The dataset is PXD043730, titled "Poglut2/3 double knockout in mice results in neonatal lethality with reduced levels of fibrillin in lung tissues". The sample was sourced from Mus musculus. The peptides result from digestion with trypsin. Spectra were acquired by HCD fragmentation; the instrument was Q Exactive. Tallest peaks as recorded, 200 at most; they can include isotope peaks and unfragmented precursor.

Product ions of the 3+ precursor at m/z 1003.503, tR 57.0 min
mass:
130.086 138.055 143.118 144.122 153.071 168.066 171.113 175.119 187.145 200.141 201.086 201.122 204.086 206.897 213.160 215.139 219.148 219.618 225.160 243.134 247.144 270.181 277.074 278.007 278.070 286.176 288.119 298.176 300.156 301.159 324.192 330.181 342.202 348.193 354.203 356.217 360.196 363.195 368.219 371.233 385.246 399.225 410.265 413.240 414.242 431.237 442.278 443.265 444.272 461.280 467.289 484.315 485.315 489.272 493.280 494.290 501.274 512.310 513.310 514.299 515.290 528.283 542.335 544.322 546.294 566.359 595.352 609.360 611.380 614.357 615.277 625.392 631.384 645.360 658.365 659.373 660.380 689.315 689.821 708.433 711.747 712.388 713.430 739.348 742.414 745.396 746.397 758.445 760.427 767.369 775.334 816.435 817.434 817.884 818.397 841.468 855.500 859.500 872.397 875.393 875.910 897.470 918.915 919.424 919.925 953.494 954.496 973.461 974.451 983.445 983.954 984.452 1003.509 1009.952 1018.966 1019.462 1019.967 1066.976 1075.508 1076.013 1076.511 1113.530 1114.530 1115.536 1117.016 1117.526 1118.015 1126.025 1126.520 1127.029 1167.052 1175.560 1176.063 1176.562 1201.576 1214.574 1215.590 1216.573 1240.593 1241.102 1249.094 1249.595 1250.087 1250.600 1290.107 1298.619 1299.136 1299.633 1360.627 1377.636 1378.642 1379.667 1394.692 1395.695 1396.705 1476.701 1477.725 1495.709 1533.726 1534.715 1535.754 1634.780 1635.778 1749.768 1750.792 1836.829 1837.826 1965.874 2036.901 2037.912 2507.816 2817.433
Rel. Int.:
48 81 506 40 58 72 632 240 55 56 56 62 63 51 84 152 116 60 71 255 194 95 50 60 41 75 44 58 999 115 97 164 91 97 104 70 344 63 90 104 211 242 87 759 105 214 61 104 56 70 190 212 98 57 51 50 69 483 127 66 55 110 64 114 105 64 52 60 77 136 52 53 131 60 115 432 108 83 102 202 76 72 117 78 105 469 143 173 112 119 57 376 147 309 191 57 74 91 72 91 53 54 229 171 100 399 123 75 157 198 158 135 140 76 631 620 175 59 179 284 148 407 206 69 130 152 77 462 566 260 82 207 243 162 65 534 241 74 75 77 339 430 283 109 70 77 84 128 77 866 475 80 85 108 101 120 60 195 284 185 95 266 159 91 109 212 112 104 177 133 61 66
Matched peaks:
a2	143.118
a2 13C	144.122
b2	171.113
y1	175.119
internal TI-CO	187.145
internal AE	201.086
internal VT	201.122
internal LV	213.160
internal TI	215.139
internal VF-CO	219.148
internal LE	243.134
internal VF	247.144
internal TIA	286.176
internal AES	288.119
b3	300.156
b3 13C	301.159
internal ELV-H2O	324.192
internal FVT-H2O	330.181
internal ELV	342.202
internal FVT	348.193
internal LEL	356.217
y3	360.196
a4	385.246
b4	413.240
b4 13C	414.242
y4	431.237
internal FVTI	461.280
a5	484.315
a5 13C	485.315
internal ELVF	489.272
b5-H2O	494.290
b5	512.310
b5 13C	513.310
y5	544.322
a6	631.384
y6	658.365
b6	659.373
b6 13C	660.380
y12++	689.315
y12++ 13C	689.821
y7	745.396
y7 13C	746.397
b7	758.445
y14++	767.369
y8	816.435
y8 13C	817.434
y15++	817.884
b8	859.500
y16++	875.393
y17++	918.915
y17++ 13C	919.424
y17++ 13C2	919.925
y9	953.494
y9 13C	954.496
y18-H2O++	974.451
y18++	983.445
y18++ 13C	983.954
y18++ 13C2	984.452
y19-H2O++	1009.952
y19++	1018.966
y19++ 13C	1019.462
y19++ 13C2	1019.967
y20-NH3++	1066.976
y20++	1075.508
y20++ 13C	1076.013
y20++ 13C2	1076.511
y10	1113.530
y10 13C	1114.530
y10 13C2	1115.536
y21-H2O++	1117.016
y21-H2O++ 13C	1117.526
y21++	1126.025
y21++ 13C	1126.520
y21++ 13C2	1127.029
b22-H2O++	1167.052
y22++	1175.560
y22++ 13C	1176.063
y22++ 13C2	1176.562
y11	1214.574
y23-NH3++	1240.593
y23-NH3++ 13C	1241.102
y23++	1249.094
y23++ 13C	1249.595
y23++ 13C2	1250.087
y24-NH3++	1290.107
y24++	1298.619
y12-NH3	1360.627
y12	1377.636
y12 13C	1378.642
y13	1476.701
y14	1533.726
y15	1634.780
y15 13C	1635.778
y17	1836.829
y17 13C	1837.826
y18	1965.874
y19	2036.901
y19 13C	2037.912
Assignment: GLELVFVTIAESDTGVYTC[+57.0215]HASNLAGQR
Match probability: 0.99
Calculated mass: 3007.4709 Da | Backbone bonds with an ion: 25 of 27 | Protein: Inactive tyrosine-protein kinase 7 (Ptk7, Q8BKG3) | Position in protein: 365-392 | Organism: Mus musculus | Precursor neutral mass: 3007.487 Da | Residues the ladder does not order: G1-L2, G26-Q27